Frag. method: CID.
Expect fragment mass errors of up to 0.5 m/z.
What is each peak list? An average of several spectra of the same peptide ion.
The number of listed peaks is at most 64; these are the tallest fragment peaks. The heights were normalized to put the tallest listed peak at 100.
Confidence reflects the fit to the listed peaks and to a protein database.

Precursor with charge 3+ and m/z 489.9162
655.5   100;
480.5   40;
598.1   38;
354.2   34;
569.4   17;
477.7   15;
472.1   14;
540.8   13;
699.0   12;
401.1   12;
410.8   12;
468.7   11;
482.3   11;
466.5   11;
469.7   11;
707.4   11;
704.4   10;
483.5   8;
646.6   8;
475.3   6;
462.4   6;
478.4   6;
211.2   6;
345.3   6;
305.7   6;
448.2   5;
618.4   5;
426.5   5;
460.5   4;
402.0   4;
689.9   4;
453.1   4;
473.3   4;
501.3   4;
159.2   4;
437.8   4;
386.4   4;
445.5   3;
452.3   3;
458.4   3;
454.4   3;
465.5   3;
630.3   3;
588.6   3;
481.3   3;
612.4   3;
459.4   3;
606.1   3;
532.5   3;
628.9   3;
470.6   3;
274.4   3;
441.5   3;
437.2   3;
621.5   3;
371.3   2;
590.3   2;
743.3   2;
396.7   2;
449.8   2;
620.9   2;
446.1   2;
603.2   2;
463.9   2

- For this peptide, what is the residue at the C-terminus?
  R = arginine.

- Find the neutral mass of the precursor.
  Applying (m/z − 1.00728) × 3 yields 1466.727 Da.

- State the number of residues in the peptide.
  14 residues.

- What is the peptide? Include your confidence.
  ASDGGLFIPHSPNR (prob. 99%)

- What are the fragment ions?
  * 655.5 = y12^2
* 598.1 = y11^2
* 354.2 = y6^2
* 569.4 = y10^2
* 540.8 = y9^2
* 699.0 = y13^2
* 410.8 = y7^2
* 466.5 = y13^3
* 707.4 = y6
* 501.3 = b6
* 159.2 = b2

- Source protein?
  Large ribosomal subunit protein uL18A (rpl501, P52822), residues 166 to 179; it is shared, with other genes numbering 1.

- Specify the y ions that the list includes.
  y6, y7, y9, y10, y11, y12 and y13.

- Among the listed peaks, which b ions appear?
  b2 and b6.